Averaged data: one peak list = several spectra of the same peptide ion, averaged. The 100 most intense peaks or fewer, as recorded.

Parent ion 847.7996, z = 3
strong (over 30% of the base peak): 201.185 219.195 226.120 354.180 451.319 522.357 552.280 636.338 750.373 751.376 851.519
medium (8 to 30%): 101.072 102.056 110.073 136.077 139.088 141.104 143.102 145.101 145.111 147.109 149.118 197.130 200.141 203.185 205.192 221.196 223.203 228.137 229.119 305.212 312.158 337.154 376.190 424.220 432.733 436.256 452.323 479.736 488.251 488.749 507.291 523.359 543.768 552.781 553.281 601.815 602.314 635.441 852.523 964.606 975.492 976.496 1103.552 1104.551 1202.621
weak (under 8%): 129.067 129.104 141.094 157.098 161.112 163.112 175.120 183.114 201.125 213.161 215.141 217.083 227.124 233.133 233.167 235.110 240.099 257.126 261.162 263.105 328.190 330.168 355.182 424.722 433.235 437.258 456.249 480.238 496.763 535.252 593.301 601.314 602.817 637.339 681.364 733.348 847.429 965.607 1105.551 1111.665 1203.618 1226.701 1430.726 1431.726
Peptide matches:
1. [iTRAQ8plex]-MAENPQQVLDFLTDLAK[iTRAQ8plex]: 99%
Calculated mass: 2540.3770 Da
Source protein: Oligopeptidase A (prlC, P27298)
Protein positions: 287-303
Protein's organism: Escherichia coli
Residues the ladder does not order: P5-Q6, T13-D14
Peak assignments:
immonium Q 101.072
immonium E 102.056
intact tag 305.212
internal LTD-H2O 312.158
internal VLD 328.190
internal LTD 330.168
internal PQQ 354.180
internal PQQ isotope 355.182
internal LDF 376.190
b1 436.256
b1 isotope 437.258
y1 451.319
y1 isotope 452.323
internal QVLD 456.249
b2 507.291
y2 522.357
y2 isotope 523.359
y3 635.441
b3 636.338
b3 isotope 637.339
internal PQQVLD 681.364
b4-NH3 733.348
b4 750.373
b4 isotope 751.376
y5 851.519
y5 isotope 852.523
y6 964.606
y6 isotope 965.607
b6 975.492
b6 isotope 976.496
b7 1103.552
b7 isotope 1104.551
b7 2nd isotope 1105.551
y7 1111.665
b8 1202.621
b8 isotope 1203.618
y8 1226.701
b10 1430.726
b10 isotope 1431.726

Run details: The sample comes from Escherichia coli. Fragmented by HCD.